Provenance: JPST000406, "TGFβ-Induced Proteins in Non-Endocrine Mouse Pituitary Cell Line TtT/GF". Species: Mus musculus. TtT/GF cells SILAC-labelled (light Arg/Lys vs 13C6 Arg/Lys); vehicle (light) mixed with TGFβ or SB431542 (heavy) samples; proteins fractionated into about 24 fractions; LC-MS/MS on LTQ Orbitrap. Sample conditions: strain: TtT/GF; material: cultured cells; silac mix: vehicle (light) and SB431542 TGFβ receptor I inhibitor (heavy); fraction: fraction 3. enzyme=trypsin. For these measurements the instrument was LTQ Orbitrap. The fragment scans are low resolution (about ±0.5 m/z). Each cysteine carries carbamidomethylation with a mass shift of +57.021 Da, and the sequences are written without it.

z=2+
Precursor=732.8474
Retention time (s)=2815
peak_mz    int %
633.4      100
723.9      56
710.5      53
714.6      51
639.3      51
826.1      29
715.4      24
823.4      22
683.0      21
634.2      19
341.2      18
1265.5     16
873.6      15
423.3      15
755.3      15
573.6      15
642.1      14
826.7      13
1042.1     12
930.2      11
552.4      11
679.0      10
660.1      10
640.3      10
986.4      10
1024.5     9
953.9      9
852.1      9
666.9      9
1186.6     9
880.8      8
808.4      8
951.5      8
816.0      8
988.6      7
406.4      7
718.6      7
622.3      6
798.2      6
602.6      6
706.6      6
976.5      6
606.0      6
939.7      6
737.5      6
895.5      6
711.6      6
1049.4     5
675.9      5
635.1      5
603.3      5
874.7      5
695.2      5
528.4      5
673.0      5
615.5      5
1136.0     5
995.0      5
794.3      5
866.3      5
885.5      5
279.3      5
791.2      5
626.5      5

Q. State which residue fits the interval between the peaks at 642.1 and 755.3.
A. They sit 113.2 apart, and that matches leucine or isoleucine (L/I) (residue mass 113.1).

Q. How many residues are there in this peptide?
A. Length: 12 residues.

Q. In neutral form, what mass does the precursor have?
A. Applying (m/z − 1.00728) × 2 yields 1463.680 Da.

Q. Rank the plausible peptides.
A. MFAEYLASENQR(+6) (confidence 99%)

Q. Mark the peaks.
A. 423.3 y3 +NQR(+6); 552.4 y4 +E; 639.3 y5 +S; 710.5 y6 +A; 823.4 y7 +L; 986.4 y8 +Y; 1186.6 y10 +AE; 642.1 b5; 755.3 b6 +L; 622.3 y5-17; 808.4 b7-18; 895.5 b8-18; 1024.5 b9-18; 885.5 a8; 723.9 p-18^2+; 640.3 y5 M+1; 711.6 y6 M+1

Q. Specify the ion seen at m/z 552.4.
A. For m/z 552.4, the assignment is y4: the last 4 residues (ENQR), charge 1+.

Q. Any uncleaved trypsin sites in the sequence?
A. The peptide contains none.

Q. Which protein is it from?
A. Coatomer subunit epsilon (Cope, O89079), residues 86 to 97.